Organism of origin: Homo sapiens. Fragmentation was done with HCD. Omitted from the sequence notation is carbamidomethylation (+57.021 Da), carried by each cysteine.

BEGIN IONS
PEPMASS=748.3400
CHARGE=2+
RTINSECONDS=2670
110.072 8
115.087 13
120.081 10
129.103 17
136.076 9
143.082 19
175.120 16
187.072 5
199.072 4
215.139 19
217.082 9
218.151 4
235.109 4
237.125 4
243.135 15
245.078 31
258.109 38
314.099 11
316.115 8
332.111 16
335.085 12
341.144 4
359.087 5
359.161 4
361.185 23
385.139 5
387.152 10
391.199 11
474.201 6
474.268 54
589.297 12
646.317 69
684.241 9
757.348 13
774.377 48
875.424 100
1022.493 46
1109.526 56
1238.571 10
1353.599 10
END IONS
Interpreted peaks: y1+ +R = 175.120 | y3+ +GE = 361.185 | y4+ +L = 474.268 | y5+ +D = 589.297 | y6+ +G = 646.317 | y7+ +Q = 774.377 | y8+ +T = 875.424 | y9+ +F = 1022.493 | y10+ +S = 1109.526 | y11+ +E = 1238.571 | y12+ +D = 1353.599 | b2+ +AA = 143.082 | b3+ +D = 258.109 | b4+ +E = 387.152 | y7-NH3+ = 757.348 | a2+ = 115.087 | AD internal = 187.072 | ES-H2O internal = 199.072 | ES internal = 217.082 | SF internal = 235.109 | DE internal = 245.078 | DES-H2O internal = 314.099 | ADE internal = 316.115 | DES internal = 332.111 | imm F = 120.081
Peptide matches:
1. AADESFTQGDLGER, very high
Modified residues: none
Chemical formula: C61H94N18O26
Precursor mass error: +4.5 ppm
Backbone bonds with an ion: 11 of 13
Neutral mass: 1494.665 Da